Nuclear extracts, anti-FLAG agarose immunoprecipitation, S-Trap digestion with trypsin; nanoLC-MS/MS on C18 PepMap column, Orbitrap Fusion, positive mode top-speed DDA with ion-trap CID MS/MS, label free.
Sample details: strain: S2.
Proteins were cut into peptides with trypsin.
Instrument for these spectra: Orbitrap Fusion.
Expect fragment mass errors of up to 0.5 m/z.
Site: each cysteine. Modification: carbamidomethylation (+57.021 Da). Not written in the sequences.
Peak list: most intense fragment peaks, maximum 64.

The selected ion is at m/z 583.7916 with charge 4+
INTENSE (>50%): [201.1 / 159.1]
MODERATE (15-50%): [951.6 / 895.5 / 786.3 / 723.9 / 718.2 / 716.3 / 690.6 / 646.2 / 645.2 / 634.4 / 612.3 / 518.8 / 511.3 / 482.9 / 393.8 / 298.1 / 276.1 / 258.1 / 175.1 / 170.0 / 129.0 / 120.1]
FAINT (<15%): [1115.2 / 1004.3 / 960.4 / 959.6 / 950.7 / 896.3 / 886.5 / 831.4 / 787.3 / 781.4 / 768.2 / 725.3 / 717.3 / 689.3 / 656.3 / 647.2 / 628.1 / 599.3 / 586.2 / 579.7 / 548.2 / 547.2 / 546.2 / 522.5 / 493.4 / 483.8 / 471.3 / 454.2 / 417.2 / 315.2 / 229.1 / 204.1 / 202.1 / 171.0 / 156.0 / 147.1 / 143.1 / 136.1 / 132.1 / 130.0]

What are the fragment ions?
m/z 120.1: F immonium
m/z 129.0: y1-18
m/z 147.1: y1
m/z 159.1: W immonium
m/z 201.1: a2
m/z 229.1: b2
m/z 276.1: y2
m/z 393.8: y7^2+
m/z 689.3: y6
m/z 723.9: y12^2+
m/z 781.4: y13^2+
m/z 786.3: y7
m/z 787.3: y7 iso1
m/z 831.4: y14^2+
m/z 886.5: b7
m/z 895.5: y15^2+
m/z 959.6: y16^2+

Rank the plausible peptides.
#1 DIWQEVDFRDEIPGLKDEK	99%

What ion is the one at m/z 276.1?
The peak at m/z 276.1 is the ion y2, which here means the last 2 residues (EK), charge 1+.

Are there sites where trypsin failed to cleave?
Count: 2. Location: after R9 and K16.